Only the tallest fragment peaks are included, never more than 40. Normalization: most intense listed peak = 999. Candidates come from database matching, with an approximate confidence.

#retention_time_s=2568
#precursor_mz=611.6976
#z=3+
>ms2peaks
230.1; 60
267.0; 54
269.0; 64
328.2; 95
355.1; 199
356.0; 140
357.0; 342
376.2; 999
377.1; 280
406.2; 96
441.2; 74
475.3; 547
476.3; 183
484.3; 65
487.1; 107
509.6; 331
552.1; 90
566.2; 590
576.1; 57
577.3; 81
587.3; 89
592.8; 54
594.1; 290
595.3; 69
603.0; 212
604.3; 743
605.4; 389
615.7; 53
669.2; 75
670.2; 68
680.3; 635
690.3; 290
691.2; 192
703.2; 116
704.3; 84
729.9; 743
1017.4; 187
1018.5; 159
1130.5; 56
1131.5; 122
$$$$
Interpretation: (+229.16)-IYALPDDLVEVK(+229.16)
P(correct): 0.75
Alternatives: (+229.16)-VYALPEDLVEVK(+229.16) (confidence 0.20)
More than one peptide fits the precursor and some of the fragments.
Fragment assignments (top candidate): [(376.2, "y1"), (729.9, "b11++"), (604.3, "y3"), (680.3, "b10++"), (566.2, "b8++"), (475.3, "y2"), (605.4, "y3 isotope"), (509.6, "b7++"), (690.3, "b4"), (377.1, "y1 isotope"), (1017.4, "b7"), (476.3, "y2 isotope"), (703.2, "y4"), (587.3, "y3-NH3"), (577.3, "b3"), (1130.5, "b8")]

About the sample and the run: In terms of species, the sample is from Homo sapiens. Proteolytic enzyme: trypsin. The technique used to fragment the peptides was CID. MS2 resolution: low (0.5 m/z tolerance).